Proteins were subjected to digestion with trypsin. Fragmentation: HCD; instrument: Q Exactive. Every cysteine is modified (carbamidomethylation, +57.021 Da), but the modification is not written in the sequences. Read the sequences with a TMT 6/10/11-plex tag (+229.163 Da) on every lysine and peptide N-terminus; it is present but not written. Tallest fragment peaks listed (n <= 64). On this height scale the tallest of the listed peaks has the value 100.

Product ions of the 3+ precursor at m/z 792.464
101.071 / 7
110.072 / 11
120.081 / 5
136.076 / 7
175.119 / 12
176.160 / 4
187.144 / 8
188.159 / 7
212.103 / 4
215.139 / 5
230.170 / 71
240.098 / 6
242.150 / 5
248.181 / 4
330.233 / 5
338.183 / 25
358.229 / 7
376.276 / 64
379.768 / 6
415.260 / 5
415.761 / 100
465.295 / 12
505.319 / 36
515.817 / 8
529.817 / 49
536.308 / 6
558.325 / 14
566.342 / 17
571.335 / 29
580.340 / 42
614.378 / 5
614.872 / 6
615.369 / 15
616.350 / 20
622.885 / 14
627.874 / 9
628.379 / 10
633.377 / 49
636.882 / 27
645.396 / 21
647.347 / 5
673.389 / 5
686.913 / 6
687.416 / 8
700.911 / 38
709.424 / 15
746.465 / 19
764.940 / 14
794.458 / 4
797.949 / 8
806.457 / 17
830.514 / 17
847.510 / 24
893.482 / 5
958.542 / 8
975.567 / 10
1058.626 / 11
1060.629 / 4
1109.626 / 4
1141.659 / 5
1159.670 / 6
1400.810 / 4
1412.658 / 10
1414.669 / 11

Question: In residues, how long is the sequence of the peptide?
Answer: Residue count: 14.

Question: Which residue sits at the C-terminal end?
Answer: Lysine, symbol K.

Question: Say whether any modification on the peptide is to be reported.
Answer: No, nothing to report.

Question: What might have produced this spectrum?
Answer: QKDVETLQQTIQEK
Match confidence: 99%

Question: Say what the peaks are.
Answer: 376.276 is y1 | 505.319 is y2 | 633.377 is y3 | 746.465 is y4 | 847.510 is y5 | 975.567 is y6 | 673.389 is y13^3 | 358.229 is b1 | 830.514 is b3 | 415.761 is b3^2 | 465.295 is b4^2 | 1058.626 is b5 | 529.817 is b5^2 | 1159.670 is b6 | 580.340 is b6^2 | 636.882 is b7^2 | 1400.810 is b8 | 700.911 is b8^2 | 764.940 is b9^2 | 615.369 is y3-H2O | 616.350 is y3-NH3 | 958.542 is y6-NH3 | 1141.659 is b6-H2O | 571.335 is b6-H2O^2 | 627.874 is b7-H2O^2 | 806.457 is b10-H2O^2 | 330.233 is a1 | 187.144 is int(TL-CO) | 215.139 is int(TL) | 242.150 is int(LQ) | 101.071 is Q immonium | 230.170 is intact tag | 628.379 is b7-H2O^2 M+1